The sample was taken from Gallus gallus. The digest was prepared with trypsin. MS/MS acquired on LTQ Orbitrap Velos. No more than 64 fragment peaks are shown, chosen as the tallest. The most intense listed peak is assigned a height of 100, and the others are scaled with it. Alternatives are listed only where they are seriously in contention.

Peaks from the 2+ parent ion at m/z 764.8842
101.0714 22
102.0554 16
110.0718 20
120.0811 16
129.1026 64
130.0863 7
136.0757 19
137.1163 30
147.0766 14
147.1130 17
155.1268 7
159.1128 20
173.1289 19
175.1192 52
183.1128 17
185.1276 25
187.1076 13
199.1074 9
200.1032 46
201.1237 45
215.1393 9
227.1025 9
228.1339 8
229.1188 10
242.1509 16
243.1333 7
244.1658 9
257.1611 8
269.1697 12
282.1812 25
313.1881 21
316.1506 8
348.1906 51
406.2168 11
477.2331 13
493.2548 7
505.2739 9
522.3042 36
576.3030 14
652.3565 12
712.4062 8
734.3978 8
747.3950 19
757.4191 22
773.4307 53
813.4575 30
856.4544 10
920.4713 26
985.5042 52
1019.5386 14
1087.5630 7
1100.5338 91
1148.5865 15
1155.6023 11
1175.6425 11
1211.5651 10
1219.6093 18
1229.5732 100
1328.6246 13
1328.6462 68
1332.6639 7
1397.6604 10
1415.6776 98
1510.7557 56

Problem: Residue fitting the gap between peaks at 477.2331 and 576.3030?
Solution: gap=99.0699; residue=valine (V); residue mass=99.0684

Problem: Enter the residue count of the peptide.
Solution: Number of residues: 13.

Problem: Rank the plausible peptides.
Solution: ISVEDGDTK(+8)VEYR(+10)
ID confidence: 99%
Close rivals: none

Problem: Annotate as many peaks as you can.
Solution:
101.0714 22 ?
102.0554 16 E immonium
110.0718 20 ?
120.0811 16 ?
129.1026 64 ?
130.0863 7 ?
136.0757 19 Y immonium
137.1163 30 ?
147.0766 14 ?
147.1130 17 ?
155.1268 7 ?
159.1128 20 int. SV-CO
173.1289 19 a2
175.1192 52 ?
183.1128 17 b2-H2O
185.1276 25 y1
187.1076 13 int. SV
199.1074 9 ?
200.1032 46 ?
201.1237 45 b2
215.1393 9 ?
227.1025 9 ?
228.1339 8 ?
229.1188 10 int. VE
242.1509 16 ?
243.1333 7 ?
244.1658 9 ?
257.1611 8 ?
269.1697 12 ?
282.1812 25 b3-H2O
313.1881 21 ?
316.1506 8 int. SVE
348.1906 51 y2
406.2168 11 ?
477.2331 13 y3
493.2548 7 y8++
505.2739 9 ?
522.3042 36 ?
576.3030 14 y4
652.3565 12 ?
712.4062 8 y5
734.3978 8 ?
747.3950 19 ?
757.4191 22 ?
773.4307 53 ?
813.4575 30 y6
856.4544 10 ?
920.4713 26 ?
985.5042 52 y8
1019.5386 14 ?
1087.5630 7 ?
1100.5338 91 y9
1148.5865 15 ?
1155.6023 11 ?
1175.6425 11 ?
1211.5651 10 y10-H2O
1219.6093 18 ?
1229.5732 100 y10
1328.6246 13 ?
1328.6462 68 y11
1332.6639 7 ?
1397.6604 10 y12-H2O
1415.6776 98 y12
1510.7557 56 ?

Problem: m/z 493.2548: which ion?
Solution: At m/z 493.2548 the ion is y8++, which denotes the last 8 residues (GDTKVEYR), charge 2+.

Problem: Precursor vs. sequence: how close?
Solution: That is an error of +0.2 ppm, since the calculated m/z is 764.8841.

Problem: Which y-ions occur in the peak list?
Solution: y1, y2, y3, y4, y5, y6, y8, y9, y10, y11 and y12.

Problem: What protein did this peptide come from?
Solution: rRNA 2'-O-methyltransferase fibrillarin (A0A8V0X950), residues 13 to 25 (other genes whose proteins hold it: 2).